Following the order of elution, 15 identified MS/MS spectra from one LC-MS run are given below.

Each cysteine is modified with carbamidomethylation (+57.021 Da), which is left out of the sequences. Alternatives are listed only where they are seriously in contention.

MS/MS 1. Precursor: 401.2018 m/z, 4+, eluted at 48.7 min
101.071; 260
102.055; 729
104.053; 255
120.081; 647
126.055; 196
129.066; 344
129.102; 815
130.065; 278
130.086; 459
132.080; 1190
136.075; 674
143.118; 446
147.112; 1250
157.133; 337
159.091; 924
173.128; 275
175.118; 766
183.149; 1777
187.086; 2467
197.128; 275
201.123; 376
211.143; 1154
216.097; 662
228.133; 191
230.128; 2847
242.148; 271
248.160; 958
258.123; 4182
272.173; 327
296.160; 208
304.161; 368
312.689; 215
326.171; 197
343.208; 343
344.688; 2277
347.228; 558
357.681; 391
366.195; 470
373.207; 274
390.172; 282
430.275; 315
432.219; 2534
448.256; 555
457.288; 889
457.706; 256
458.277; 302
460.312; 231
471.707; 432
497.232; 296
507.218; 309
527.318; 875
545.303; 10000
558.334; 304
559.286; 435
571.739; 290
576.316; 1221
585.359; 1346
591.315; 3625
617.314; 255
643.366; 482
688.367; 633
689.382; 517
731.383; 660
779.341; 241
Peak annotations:
147.112,y1
248.160,y2
129.102,y1-H2O
102.055,imm(E)
136.075,imm(Y)
347.228,y3
643.366,y6-NH3
130.086,y1-NH3
471.707,b8^2+
571.739,b10^2+
390.172,b7^2+
779.341,b7
460.312,y4
Putative peptide: SDHRPGEYAELVTK (90%)
Calculated monoisotopic mass: 1600.7845 Da; Error: -4.0 ppm; Bond coverage: 6 of 13; Residues whose order the peaks leave open: S1-E7, A9-E10

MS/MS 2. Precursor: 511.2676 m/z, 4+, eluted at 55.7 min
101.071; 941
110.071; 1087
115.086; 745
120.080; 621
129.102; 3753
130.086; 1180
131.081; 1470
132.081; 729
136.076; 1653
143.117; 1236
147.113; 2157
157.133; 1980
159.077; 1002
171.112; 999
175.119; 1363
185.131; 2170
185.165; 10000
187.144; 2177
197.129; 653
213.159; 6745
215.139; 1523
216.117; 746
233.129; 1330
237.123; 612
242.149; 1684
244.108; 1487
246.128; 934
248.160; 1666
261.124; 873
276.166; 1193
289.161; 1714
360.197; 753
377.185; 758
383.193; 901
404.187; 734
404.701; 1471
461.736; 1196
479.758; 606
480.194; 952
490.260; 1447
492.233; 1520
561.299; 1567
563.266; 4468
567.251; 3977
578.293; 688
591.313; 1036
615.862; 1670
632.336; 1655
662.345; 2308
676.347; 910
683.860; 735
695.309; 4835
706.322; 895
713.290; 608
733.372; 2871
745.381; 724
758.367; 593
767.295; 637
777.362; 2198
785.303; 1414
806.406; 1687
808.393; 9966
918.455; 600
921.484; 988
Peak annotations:
563.266,y5
129.102,y1-H2O
733.372,y7
185.131,b2
147.113,y1
157.133,a2
242.149,int. GLA
248.160,y2
136.076,imm(Y)
492.233,y4
130.086,y1-NH3
110.071,imm(H)
591.313,b11^2+
101.071,imm(Q)
676.347,y6
683.860,b13^2+
918.455,y9
Putative peptide: IAVVHDKTPYGQGLADETK (99%)
Calculated monoisotopic mass: 2041.0480 Da; Error: -3.3 ppm; Bond coverage: 9 of 18; Residues whose order the peaks leave open: I1-A2, V3-Y10, D16-E17
Likely also present: VIIQYDNR [z=2] - y1 175.119, b2 213.159, y2 289.161, y3 404.187, y4 567.251, y5 695.309, y6 808.393, y7 921.484

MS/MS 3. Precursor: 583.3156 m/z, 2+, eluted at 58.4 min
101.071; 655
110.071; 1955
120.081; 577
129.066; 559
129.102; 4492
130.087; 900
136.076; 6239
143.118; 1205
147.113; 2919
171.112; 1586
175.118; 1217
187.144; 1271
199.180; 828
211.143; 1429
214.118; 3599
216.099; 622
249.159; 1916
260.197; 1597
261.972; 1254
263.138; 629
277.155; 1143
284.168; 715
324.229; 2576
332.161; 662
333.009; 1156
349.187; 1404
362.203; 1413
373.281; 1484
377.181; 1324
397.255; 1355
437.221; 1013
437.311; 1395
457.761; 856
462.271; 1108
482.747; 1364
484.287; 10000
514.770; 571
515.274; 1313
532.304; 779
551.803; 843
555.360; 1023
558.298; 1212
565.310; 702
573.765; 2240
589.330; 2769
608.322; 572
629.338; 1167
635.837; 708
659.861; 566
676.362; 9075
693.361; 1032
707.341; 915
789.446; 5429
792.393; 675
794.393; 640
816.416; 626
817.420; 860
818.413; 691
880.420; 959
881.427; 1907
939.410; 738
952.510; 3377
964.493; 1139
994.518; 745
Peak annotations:
676.362,y7
136.076,imm(Y)
789.446,y8
129.102,y1-H2O
214.118,b3
952.510,y9
147.113,y1
589.330,y6
362.203,y3
349.187,a4
377.181,b4
130.087,y1-NH3
532.304,y5
101.071,imm(Q)
Putative peptide: GGVYLSGGISQK (99%)
Calculated monoisotopic mass: 1164.6139 Da; Error: +2.4 ppm; Bond coverage: 7 of 11; Residues whose order the peaks leave open: G1-V3, G8-I9, S10-Q11

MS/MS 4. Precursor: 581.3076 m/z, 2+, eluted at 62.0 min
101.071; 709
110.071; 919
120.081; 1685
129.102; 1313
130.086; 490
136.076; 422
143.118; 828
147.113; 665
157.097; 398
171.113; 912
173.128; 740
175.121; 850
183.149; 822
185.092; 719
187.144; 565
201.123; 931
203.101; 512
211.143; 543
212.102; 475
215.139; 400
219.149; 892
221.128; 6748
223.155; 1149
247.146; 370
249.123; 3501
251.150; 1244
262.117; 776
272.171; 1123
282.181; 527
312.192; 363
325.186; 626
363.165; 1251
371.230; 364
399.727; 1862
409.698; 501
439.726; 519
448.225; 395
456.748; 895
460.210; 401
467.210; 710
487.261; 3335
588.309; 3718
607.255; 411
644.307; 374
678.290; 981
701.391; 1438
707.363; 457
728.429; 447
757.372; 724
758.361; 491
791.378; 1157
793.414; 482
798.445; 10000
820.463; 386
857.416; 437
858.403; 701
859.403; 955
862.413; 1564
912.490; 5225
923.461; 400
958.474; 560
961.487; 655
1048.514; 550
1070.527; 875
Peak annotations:
862.413,y8
129.102,y1-H2O
791.378,y7
678.290,y6
201.123,b2
173.128,a2
147.113,y1
961.487,y9
1048.514,y10
282.181,b3-H2O
130.086,y1-NH3
607.255,y5
371.230,b4
Putative peptide: LSVALASDEEK (90%)
Calculated monoisotopic mass: 1160.5925 Da; Error: +7.0 ppm; Bond coverage: 7 of 10; Residues whose order the peaks leave open: S7-E10
Likely also present: TFNPITPSQR [z=2] - b2 249.123, b3 363.165, y4 487.261, y5 588.309, y6 701.391, y7 798.445, y8 912.490

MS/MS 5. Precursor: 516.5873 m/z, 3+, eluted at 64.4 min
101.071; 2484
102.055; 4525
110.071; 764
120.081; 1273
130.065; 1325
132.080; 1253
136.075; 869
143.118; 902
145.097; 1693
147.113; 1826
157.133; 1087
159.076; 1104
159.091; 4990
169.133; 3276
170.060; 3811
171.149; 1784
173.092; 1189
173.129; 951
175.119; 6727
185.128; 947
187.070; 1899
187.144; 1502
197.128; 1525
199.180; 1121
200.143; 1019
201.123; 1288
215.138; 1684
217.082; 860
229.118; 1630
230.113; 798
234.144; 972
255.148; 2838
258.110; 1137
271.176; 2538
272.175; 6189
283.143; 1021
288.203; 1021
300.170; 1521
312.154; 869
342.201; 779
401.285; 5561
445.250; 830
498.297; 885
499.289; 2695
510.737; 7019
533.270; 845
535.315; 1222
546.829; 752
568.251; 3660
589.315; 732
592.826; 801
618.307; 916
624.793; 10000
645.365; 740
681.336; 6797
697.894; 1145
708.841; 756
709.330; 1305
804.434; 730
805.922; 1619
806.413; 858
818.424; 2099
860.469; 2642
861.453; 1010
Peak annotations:
624.793,y11^2+
510.737,y9^2+
681.336,y12^2+
175.119,y1
272.175,a2
159.091,imm(W)
102.055,imm(E)
568.251,y10^2+
300.170,b2
533.270,y5
230.113,int. ATG
342.201,int. LID
Putative peptide: WLIDSRDEATGER (99%)
Calculated monoisotopic mass: 1546.7376 Da; Error: +1.6 ppm; Bond coverage: 6 of 12; Residues whose order the peaks leave open: S5-E8, A9-E12

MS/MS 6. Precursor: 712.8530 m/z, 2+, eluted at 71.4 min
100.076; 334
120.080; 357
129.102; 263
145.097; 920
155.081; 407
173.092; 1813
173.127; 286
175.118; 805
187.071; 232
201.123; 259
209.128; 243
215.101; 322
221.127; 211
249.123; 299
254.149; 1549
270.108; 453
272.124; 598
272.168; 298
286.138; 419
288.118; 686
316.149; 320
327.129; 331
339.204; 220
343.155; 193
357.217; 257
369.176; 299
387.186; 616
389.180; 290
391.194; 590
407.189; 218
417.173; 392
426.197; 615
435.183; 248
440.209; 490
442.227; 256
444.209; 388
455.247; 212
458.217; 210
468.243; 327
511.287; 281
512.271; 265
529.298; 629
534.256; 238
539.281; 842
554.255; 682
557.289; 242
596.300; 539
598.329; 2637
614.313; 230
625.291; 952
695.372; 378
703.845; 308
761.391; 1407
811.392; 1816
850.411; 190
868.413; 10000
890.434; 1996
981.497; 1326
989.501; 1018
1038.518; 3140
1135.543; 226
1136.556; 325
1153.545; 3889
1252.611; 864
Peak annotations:
868.413,y8
1153.545,y11
1038.518,y10
811.392,y7
173.092,b2
254.149,b3-H2O
981.497,y9
625.291,y5
145.097,a2
1252.611,y12
539.281,b6-H2O
175.118,y1
554.255,y4
529.298,a6
387.186,b4
426.197,b5-H2O
272.124,int. VDG
391.194,y3
596.300,b7-H2O
286.138,int. DGL
155.081,b2-H2O
444.209,b5
695.372,b8-H2O
215.101,int. VD
316.149,int. TVD
703.845,parent-H2O^2+
369.176,b4-H2O
173.127,int. TV-CO
201.123,int. TV
557.289,b6
614.313,b7
1135.543,y11-H2O
Putative peptide: ATVDGLGVSAYSER (99%)
Calculated monoisotopic mass: 1423.6943 Da; Error: -2.0 ppm; Bond coverage: 10 of 13; Residues whose order the peaks leave open: A1-T2, V8-S9, S12-E13
Likely also present: ADTFVEYPPQTR [z=2] - b2 187.071, b3 288.118, b4 435.183, b5 534.256, y5 598.329, y6 761.391, y7 890.434, y8 989.501

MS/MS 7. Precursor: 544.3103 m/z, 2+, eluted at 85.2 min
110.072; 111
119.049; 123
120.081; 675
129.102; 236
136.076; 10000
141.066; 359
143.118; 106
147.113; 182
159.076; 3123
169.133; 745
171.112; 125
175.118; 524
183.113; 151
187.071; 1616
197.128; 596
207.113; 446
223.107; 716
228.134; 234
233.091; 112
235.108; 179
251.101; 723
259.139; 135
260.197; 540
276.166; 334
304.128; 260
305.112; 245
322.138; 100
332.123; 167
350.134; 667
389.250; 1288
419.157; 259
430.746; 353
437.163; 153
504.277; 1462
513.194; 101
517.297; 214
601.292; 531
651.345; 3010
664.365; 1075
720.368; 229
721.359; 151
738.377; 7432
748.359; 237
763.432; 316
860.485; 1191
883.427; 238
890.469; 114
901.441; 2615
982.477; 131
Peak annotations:
860.485,y8
664.365,y6
120.081,imm(F)
260.197,y2
430.746,y8^2+
763.432,y7
129.102,y1-H2O
228.134,b3
517.297,y5
147.113,y1
Putative peptide: AGVPVFAADIK (90%)
Calculated monoisotopic mass: 1086.6073 Da; Error: -1.2 ppm; Bond coverage: 6 of 10; Residues whose order the peaks leave open: A1-V3, A7-D9
Likely also present: DAYSFDLTR [z=2] - y1 175.118, b2 187.071, y2 276.166, b3 350.134, y3 389.250, b4 437.163, y4 504.277, y5 651.345, y6 738.377, y7 901.441

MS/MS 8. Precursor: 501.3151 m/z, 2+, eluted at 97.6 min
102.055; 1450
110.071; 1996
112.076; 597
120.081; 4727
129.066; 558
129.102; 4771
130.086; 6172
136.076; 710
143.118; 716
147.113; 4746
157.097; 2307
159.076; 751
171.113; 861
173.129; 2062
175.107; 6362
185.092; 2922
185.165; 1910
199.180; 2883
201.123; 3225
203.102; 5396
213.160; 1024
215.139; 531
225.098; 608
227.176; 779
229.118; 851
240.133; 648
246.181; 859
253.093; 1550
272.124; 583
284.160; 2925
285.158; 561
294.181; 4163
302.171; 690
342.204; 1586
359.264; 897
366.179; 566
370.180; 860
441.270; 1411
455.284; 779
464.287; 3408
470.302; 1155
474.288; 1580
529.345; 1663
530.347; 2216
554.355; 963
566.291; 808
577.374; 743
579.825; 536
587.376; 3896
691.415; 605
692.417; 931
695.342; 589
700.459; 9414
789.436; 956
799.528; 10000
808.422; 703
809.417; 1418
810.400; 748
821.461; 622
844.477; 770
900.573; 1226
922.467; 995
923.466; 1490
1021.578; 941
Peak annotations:
799.528,y7
700.459,y6
175.107,a2
130.086,y1-NH3
203.102,b2
129.102,y1-H2O
147.113,y1
587.376,y5
201.123,int. TV
284.160,b3-H2O
185.092,b2-H2O
173.129,int. TV-CO
185.165,int. VL-CO
474.288,y4
441.270,int. VLLD
900.573,y8
213.160,int. VL
359.264,y3
246.181,y2
229.118,int. LD
455.284,int. LLDL
302.171,b3
Putative peptide: TTVLLDLVK (99%)
Calculated monoisotopic mass: 1000.6168 Da; Error: -1.2 ppm; Bond coverage: 8 of 8; Residues whose order the peaks leave open: none
Likely also present: LLDHSLENIGIFK [z=3] - b2 227.176, y2 294.181, b3 342.204, y4 464.287, b5 566.291, y5 577.374, y6 691.415, b7 808.422, b8 922.467

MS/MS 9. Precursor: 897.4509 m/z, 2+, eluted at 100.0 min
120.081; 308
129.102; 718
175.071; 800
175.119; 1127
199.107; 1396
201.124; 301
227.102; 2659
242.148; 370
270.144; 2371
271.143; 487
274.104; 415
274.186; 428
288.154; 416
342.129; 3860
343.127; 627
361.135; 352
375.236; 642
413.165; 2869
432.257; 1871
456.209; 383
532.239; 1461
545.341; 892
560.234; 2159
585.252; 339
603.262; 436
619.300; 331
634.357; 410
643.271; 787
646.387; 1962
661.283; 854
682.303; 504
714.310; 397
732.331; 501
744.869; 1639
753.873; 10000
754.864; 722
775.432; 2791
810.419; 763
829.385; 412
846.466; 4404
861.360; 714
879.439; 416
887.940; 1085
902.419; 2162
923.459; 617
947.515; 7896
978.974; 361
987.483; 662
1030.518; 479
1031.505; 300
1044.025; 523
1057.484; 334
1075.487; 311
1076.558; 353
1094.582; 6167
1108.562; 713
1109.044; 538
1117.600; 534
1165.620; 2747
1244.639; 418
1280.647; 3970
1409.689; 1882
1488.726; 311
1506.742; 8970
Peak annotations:
753.873,y14^2+
1506.742,y14
947.515,y9
1094.582,y10
846.466,y8
1280.647,y12
342.129,int. PED
413.165,int. PEDA
775.432,y7
1165.620,y11
227.102,int. PE
270.144,b3-H2O
560.234,int. PEDAF
646.387,y6
1409.689,y13
432.257,y4
744.869,y14-H2O^2+
199.107,int. PE-CO
175.119,y1
545.341,y5
661.283,int. PEDAFT
175.071,b2
810.419,y15^2+
375.236,y3
682.303,b7-H2O
274.186,y2
288.154,b3
1488.726,y14-H2O
120.081,imm(F)
201.124,int. SI
Putative peptide: SSIPEDAFTAETLGTVR (99%)
Calculated monoisotopic mass: 1792.8843 Da; Error: +1.6 ppm; Bond coverage: 15 of 16; Residues whose order the peaks leave open: none
Likely also present: TGDSLELQMENGGITLKPADEDLSR [z=3] - b3 274.104, b4 361.135, b6 603.262, y5 619.300, y8 902.419, y9 1030.518, y11 1244.639

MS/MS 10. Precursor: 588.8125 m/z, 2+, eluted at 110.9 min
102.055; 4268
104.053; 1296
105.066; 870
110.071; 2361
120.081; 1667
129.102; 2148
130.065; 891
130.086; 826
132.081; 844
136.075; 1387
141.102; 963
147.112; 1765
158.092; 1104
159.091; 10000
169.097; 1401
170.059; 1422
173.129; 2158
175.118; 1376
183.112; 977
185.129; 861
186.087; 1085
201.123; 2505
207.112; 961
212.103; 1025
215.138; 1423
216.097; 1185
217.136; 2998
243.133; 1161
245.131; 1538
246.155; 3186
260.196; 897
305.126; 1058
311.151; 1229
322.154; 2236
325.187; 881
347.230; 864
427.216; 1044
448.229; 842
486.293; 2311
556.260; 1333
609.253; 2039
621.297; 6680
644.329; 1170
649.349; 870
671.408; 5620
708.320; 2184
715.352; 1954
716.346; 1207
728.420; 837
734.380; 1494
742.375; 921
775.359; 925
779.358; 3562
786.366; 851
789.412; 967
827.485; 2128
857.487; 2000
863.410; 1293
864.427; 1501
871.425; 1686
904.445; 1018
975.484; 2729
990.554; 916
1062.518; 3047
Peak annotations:
159.091,imm(W)
102.055,imm(E)
486.293,y4
322.154,a2
129.102,y1-H2O
827.485,y7
147.112,y1
136.075,imm(Y)
990.554,y8
260.196,y2
728.420,y6
130.086,y1-NH3
Putative peptide: WYVEIPELK (90%)
Calculated monoisotopic mass: 1175.6227 Da; Error: -10.4 ppm; Bond coverage: 6 of 8; Residues whose order the peaks leave open: E4-I5, P6-E7

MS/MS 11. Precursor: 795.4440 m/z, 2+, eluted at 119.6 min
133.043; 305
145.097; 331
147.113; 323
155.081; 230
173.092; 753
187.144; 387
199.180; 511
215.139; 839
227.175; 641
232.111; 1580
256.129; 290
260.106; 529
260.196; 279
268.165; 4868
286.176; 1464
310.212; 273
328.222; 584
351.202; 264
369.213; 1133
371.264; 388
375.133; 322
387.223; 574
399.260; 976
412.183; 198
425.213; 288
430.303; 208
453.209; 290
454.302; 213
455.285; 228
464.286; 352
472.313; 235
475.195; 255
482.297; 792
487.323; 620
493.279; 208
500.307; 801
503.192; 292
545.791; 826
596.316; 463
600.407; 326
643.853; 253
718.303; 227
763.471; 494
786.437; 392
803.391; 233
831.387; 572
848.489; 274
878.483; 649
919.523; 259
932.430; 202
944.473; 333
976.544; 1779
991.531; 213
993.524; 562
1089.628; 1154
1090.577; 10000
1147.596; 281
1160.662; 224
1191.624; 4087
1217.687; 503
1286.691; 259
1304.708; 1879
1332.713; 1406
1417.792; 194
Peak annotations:
1090.577,y10
268.165,b3-H2O
1191.624,y11
1304.708,y12
286.176,b3
399.260,b4
215.139,int. TI
545.791,y10^2+
500.307,b5
482.297,b5-H2O
173.092,b2
227.175,int. IL
487.323,y5
328.222,int. TIL
993.524,y9
199.180,int. IL-CO
763.471,y7
596.316,y11^2+
786.437,parent-H2O^2+
371.264,a4
187.144,int. TI-CO
145.097,a2
600.407,y6
147.113,y1
260.196,y2
310.212,int. TIL-H2O
1286.691,y12-H2O
643.853,y12-H2O^2+
472.313,a5
155.081,b2-H2O
430.303,y4
1417.792,y13
Putative peptide: ATILTPDDYLGGILK (99%)
Calculated monoisotopic mass: 1588.8712 Da; Error: +1.4 ppm; Bond coverage: 11 of 14; Residues whose order the peaks leave open: A1-T2, G12-I13
Likely also present: CVDGALGAELLQAFK [z=2] - b2 260.106, b3 375.133, y4 493.279, b5 503.192, y7 848.489, y8 919.523, y9 976.544, y10 1089.628, y11 1160.662, y12 1217.687, y13 1332.713

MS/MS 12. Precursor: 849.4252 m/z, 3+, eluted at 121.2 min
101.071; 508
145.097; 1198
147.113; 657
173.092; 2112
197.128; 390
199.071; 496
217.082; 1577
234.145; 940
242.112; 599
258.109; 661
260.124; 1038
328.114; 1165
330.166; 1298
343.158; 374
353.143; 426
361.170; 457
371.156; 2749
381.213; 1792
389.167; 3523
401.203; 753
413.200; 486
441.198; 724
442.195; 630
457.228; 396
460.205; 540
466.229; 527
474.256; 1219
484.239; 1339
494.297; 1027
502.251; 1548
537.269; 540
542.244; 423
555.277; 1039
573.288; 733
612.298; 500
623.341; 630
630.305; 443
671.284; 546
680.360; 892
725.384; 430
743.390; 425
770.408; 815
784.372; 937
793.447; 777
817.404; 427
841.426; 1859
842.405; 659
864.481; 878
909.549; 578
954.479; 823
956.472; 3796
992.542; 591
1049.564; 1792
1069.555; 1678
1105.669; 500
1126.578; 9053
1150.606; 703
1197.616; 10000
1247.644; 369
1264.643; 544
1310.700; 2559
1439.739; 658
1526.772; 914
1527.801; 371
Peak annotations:
1049.564,y11
328.114,b3
784.372,b7
680.360,y6
864.481,y8
954.479,b9
793.447,y7
441.198,b4
1150.606,y12
147.113,y1
992.542,y10
671.284,b6
1264.643,y13
101.071,imm(Q)
413.200,a4
542.244,b5
Putative peptide: DPDLTELGIQEANTGGAALAEYGIK (90%)
Calculated monoisotopic mass: 2545.2548 Da; Error: -0.4 ppm; Bond coverage: 14 of 24; Residues whose order the peaks leave open: D1-D3, G8-I9, Q10-A12, G16-A17, A20-I24
Likely also present: TASEIAGLDAFEIFSK [z=2] - b2 173.092, y2 234.145, b3 260.124, y3 381.213, b4 389.167, y4 494.297, b5 502.251, b6 573.288, y5 623.341, b7 630.305, b8 743.390, y6 770.408, y8 956.472, y9 1069.555, y10 1126.578, y11 1197.616, y12 1310.700, y13 1439.739, y14 1526.772

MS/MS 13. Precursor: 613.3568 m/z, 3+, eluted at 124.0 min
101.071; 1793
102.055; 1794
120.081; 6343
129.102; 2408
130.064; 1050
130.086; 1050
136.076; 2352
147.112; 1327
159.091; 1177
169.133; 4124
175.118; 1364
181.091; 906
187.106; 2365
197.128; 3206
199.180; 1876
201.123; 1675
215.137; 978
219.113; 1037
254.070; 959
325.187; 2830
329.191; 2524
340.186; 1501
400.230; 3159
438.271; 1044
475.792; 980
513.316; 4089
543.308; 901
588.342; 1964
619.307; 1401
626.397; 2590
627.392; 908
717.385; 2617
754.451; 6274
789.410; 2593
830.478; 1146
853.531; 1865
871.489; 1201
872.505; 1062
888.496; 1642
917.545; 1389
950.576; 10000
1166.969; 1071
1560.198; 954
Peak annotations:
950.576,y9
120.081,imm(F)
754.451,y7
169.133,int. VP-CO
513.316,y5
197.128,int. VP
400.230,y4
325.187,int. PVQ
789.410,b8
626.397,y6
329.191,y3
853.531,y8
101.071,imm(Q)
888.496,b9
619.307,b6
175.118,y1
438.271,int. PVQI
219.113,b2
475.792,y9^2+
Putative peptide: FATADLIGVPVQIIAGPR (99%)
Calculated monoisotopic mass: 1837.0462 Da; Error: +1.3 ppm; Bond coverage: 11 of 17; Residues whose order the peaks leave open: F1-A2, T3-L6, I7-G8, G16-P17

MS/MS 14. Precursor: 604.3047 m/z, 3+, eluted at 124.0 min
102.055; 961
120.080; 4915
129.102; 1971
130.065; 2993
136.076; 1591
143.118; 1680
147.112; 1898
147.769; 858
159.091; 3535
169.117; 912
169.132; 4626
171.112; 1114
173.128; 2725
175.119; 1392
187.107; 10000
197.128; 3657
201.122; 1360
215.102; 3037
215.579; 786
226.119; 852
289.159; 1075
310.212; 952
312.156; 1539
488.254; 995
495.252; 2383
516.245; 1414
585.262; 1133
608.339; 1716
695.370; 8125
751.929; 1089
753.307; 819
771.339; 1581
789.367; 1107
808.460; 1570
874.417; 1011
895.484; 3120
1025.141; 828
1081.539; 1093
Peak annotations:
187.107,a2
695.370,y6
120.080,imm(F)
169.132,int. VP-CO
197.128,int. VP
159.091,imm(W)
895.484,y8
215.102,b2
495.252,y4
129.102,y1-H2O
147.112,y1
608.339,y5
136.076,imm(Y)
808.460,y7
312.156,b3
516.245,int. PVDGF
201.122,y2-NH3
Putative peptide: DVPVDGFWSISLYNAK (99%)
Calculated monoisotopic mass: 1809.8938 Da; Error: -0.8 ppm; Bond coverage: 8 of 15; Residues whose order the peaks leave open: D1-V2, V4-W8, Y13-A15

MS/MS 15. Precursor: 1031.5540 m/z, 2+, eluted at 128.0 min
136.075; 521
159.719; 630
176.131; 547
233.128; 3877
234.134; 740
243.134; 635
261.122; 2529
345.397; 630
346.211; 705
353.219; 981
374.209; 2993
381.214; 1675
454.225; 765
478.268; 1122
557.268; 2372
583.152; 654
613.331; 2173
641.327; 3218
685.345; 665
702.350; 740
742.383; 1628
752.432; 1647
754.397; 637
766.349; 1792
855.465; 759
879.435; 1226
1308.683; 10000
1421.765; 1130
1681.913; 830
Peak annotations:
1308.683,y13
641.327,b6
374.209,int. LPY
261.122,y3
557.268,y6
613.331,a6
381.214,b4
742.383,y8
1421.765,y14
478.268,b5
353.219,a4
1681.913,y16
855.465,y9
243.134,int. EL
136.075,imm(Y)
Putative peptide: (pyro)-QGVLPYLPLNELGKPAQQGG (90%)
Calculated monoisotopic mass: 2061.0895 Da; Error: +1.9 ppm; Bond coverage: 8 of 19; Residues whose order the peaks leave open: Q1-L4, P8-E11, G13-K14, P15-Q17, Q18-G20

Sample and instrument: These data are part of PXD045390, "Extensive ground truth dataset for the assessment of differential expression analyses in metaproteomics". Peptides were produced with trypsin as the protease. Spectra were acquired by HCD fragmentation; the instrument was Orbitrap Exploris 480.